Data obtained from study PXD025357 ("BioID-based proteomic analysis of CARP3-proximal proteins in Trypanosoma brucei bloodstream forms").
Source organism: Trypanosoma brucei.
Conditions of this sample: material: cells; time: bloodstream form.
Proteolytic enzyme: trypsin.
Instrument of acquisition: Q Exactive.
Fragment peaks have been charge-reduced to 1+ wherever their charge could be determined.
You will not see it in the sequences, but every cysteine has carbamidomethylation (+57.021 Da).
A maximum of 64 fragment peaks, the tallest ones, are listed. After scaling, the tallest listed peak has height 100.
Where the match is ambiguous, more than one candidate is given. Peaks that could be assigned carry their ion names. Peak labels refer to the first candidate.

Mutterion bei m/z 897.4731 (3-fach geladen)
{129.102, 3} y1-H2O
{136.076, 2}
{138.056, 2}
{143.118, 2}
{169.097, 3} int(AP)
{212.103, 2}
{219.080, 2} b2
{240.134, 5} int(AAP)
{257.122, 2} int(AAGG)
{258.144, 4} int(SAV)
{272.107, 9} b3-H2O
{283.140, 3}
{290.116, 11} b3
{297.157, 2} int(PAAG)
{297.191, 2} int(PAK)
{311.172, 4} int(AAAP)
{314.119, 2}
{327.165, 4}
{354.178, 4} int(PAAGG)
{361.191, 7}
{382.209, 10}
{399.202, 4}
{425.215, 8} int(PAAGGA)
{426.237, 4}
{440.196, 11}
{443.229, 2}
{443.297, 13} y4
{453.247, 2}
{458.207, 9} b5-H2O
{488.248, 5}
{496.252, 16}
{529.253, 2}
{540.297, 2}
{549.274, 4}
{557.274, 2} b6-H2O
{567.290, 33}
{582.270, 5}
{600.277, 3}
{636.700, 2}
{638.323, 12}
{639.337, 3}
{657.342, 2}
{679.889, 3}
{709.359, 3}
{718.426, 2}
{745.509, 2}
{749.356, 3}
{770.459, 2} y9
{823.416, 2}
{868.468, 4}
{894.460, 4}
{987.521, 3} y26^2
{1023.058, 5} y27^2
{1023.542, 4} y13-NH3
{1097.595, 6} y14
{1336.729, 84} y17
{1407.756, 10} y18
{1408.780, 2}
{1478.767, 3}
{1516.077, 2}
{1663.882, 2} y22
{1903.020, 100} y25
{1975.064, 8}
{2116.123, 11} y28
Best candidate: MSAVSVAAAPAAGGAAAPAAGGAAAGGAAAPAKK
Match confidence: 0.90
Modifications: none | Chemical formula: C114H192N36O37S | Calculated monoisotopic mass: 2689.3970 Da | Error: +0.2 ppm | Bonds covered: 12 of 33 | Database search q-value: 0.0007 | Source protein: 60S acidic ribosomal protein, putative (Tb09.160.4200, Q38EY6) | Position in protein: 63-96 | Order not fixed by the main ion series: M1-S2, V4-V6, P10-A12, G13-A16, P18-A20, G21-A25, G26-A30, P31-K34